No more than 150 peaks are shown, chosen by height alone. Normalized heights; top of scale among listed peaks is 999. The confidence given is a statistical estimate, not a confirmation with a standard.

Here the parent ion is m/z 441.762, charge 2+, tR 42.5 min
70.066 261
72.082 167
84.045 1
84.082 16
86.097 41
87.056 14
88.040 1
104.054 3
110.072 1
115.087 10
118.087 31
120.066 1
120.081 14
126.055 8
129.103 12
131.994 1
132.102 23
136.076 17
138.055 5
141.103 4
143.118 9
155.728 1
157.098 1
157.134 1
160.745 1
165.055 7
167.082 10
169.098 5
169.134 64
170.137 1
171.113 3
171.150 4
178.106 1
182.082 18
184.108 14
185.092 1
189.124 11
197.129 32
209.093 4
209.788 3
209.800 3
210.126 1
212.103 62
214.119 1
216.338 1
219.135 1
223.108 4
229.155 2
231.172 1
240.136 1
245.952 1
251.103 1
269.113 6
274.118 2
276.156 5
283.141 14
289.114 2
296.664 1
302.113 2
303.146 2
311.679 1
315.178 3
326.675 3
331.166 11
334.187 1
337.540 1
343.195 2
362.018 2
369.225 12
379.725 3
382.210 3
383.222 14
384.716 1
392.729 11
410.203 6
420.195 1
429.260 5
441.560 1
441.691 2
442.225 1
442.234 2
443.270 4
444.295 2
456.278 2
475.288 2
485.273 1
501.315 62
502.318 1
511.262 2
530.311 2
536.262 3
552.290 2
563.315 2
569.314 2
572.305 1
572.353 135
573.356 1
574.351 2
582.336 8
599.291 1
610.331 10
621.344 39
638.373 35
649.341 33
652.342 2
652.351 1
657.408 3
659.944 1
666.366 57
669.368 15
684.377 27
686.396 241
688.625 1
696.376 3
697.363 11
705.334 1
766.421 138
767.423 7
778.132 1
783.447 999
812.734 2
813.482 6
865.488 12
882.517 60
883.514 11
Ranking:
  VPNAGRGLV (99%)
Modified residues: none | Calculated monoisotopic mass: 881.5083 Da | Matched intensity: 81% | Bond coverage: 7 of 8 | From protein: DNA repair nuclease/redox regulator APEX1 (APEX1, P27695) | Residues: 172-180 | Species: Homo sapiens | Precursor neutral mass: 881.509 Da
Fragment ions: [(118.087, "y1 +V"), (231.172, "y2 +L"), (444.295, "y4 +RG"), (501.315, "y5 +G"), (572.353, "y6 +A"), (686.396, "y7 +N"), (783.447, "y8 +P"), (197.129, "b2 +VP"), (382.210, "b4 +NA"), (652.351, "b7 +GRG"), (383.222, "b8++ +L"), (669.368, "y7-NH3"), (766.421, "y8-NH3"), (169.134, "a2"), (882.517, "prec"), (143.118, "internal GL-CO"), (171.113, "internal GL"), (184.108, "internal PN-CO"), (212.103, "internal PN"), (283.141, "internal PNA"), (70.066, "immonium P"), (72.082, "immonium V"), (86.097, "immonium L/I"), (87.056, "immonium N"), (170.137, "a2 M+1"), (502.318, "y5 M+1"), (573.356, "y6 M+1"), (767.423, "y8-NH3 M+1"), (883.514, "prec M+1")]

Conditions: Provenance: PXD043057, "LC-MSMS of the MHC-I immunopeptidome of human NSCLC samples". The analysed material came from Homo sapiens. No protease was added before measurement. Spectra from orbitrap.